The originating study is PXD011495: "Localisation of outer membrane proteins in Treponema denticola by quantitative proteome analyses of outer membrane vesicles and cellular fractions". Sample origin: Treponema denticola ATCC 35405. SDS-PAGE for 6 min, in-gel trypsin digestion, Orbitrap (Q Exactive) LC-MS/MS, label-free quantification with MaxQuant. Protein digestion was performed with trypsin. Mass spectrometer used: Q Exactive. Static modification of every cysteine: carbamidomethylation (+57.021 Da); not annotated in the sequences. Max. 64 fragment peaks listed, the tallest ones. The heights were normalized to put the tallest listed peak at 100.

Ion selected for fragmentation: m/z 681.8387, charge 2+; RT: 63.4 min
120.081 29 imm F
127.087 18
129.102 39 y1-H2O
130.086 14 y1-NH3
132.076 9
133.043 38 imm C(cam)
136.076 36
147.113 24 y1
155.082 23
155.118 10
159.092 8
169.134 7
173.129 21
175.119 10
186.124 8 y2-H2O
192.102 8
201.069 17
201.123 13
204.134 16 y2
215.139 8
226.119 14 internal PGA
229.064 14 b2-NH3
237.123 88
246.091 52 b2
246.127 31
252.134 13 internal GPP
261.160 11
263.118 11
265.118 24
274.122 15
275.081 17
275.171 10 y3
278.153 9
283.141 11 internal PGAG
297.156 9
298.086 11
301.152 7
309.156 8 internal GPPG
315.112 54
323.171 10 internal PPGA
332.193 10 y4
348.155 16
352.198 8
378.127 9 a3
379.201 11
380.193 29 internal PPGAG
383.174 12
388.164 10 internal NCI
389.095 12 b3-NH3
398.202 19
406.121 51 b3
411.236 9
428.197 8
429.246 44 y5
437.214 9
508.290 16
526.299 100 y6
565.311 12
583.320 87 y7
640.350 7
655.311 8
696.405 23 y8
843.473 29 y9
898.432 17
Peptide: MNCIFLGPPGAGK isolated at M+1 (prob. 90%); else TYTVGSVEFTMK (prob. 5%)
Modified residues: only the fixed ones; Formula: C60H96N16O16S2; Share of listed intensity explained: 53%; Bonds covered: 11 of 12; Observed mass: 1361.663 Da (M+1 peak); Order not shown by the fragments: M1-N2